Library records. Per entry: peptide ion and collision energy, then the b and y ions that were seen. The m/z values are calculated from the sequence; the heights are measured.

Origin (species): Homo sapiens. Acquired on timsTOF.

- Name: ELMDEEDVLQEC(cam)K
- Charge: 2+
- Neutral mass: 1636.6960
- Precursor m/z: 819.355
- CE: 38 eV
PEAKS
(243.134,27) [b2]
(307.143,24) [y2]
(374.174,21) [b3]
(436.186,64) [y3]
(489.201,30) [b4]
(564.245,40) [y4]
(618.244,100) [b5]
(677.329,99) [y5]
(747.287,21) [b6]
(776.397,75) [y6]
(862.313,34) [b7]
(891.424,45) [y7]
(961.382,13) [b8]
(1020.467,27) [y8]
(1074.466,17) [b9]
(1149.509,20) [y9]
(1202.525,15) [b10]
(1264.536,23) [y10]
(1395.577,14) [y11]

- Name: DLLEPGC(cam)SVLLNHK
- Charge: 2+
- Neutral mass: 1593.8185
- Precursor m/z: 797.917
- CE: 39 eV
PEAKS
(229.118,73) [b2]
(284.172,72) [y2]
(342.202,64) [b3]
(398.215,71) [y3]
(471.245,100) [b4]
(511.299,65) [y4]
(568.298,38) [b5]
(624.383,46) [y5]
(723.451,38) [y6]
(785.350,70) [b7]
(810.483,53) [y7]
(872.382,29) [b8]
(970.514,43) [y8]
(971.450,39) [b9]
(1027.535,43) [y9]
(1124.588,76) [y10]
(1197.618,42) [b11]
(1253.631,22) [y11]

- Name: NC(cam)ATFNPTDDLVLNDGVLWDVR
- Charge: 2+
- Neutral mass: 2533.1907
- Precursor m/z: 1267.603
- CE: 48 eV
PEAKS
(389.214,100) [y3]
(447.166,65) [b4]
(575.294,63) [y4]
(708.277,57) [b6]
(844.468,38) [y7]
(1348.584,36) [b12]

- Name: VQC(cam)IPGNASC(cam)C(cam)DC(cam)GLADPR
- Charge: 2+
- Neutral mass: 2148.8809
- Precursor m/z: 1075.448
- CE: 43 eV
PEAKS
(272.172,100) [y2]
(387.199,88) [y3]
(388.165,68) [b3]
(458.236,71) [y4]
(501.249,55) [b4]
(628.341,88) [y6]
(769.366,40) [b7]
(840.403,55) [b8]
(927.435,30) [b9]
(1223.460,30) [y10]
(1310.492,45) [y11]
(1381.529,29) [y12]
(1649.646,36) [y15]
(1692.660,57) [b15]

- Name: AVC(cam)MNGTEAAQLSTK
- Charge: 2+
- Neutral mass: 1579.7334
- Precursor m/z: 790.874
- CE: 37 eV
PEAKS
(331.143,100) [b3]
(448.277,44) [y4]
(462.184,31) [b4]
(576.335,96) [y5]
(647.372,74) [y6]
(718.409,52) [y7]
(847.452,31) [y8]
(948.500,36) [y9]
(1005.413,71) [b10]
(1005.521,60) [y10]

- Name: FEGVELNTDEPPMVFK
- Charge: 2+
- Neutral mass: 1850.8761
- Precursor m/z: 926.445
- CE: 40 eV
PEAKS
(277.118,17) [b2]
(294.181,11) [y2]
(334.140,29) [b3]
(393.250,18) [y3]
(433.208,24) [b4]
(524.290,11) [y4]
(562.251,56) [b5]
(621.343,100) [y5]
(675.335,46) [b6]
(718.396,78) [y6]
(789.378,39) [b7]
(847.438,18) [y7]
(890.425,28) [b8]
(962.465,28) [y8]
(1005.452,26) [b9]
(1063.513,17) [y9]
(1134.495,18) [b10]
(1177.556,21) [y10]
(1290.640,32) [y11]
(1419.682,26) [y12]
(1459.641,33) [b13]
(1518.751,12) [y13]
(1558.709,36) [b14]

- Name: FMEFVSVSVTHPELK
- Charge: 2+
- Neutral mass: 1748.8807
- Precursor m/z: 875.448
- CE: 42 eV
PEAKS
(260.197,76) [y2]
(408.159,96) [b3]
(486.292,38) [y4]
(555.227,51) [b4]
(623.351,92) [y5]
(654.296,35) [b5]
(724.399,55) [y6]
(741.328,60) [b6]
(823.467,79) [y7]
(840.396,65) [b7]
(910.499,54) [y8]
(1009.568,35) [y9]
(1096.600,100) [y10]
(1195.668,26) [y11]
(1342.737,46) [y12]
(1471.779,32) [y13]

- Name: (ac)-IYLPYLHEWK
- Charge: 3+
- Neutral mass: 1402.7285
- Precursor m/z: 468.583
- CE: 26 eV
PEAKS
(333.192,10) [y2]
(356.692,18) [y5++]
(438.224,20) [y6++]
(462.235,10) [y3]
(486.751,100) [y7++]
(543.293,40) [y8++]
(599.294,19) [y4]
(624.824,13) [y9++]
(712.378,16) [y5]
(875.441,21) [y6]
(972.494,34) [y7]
(1085.578,11) [y8]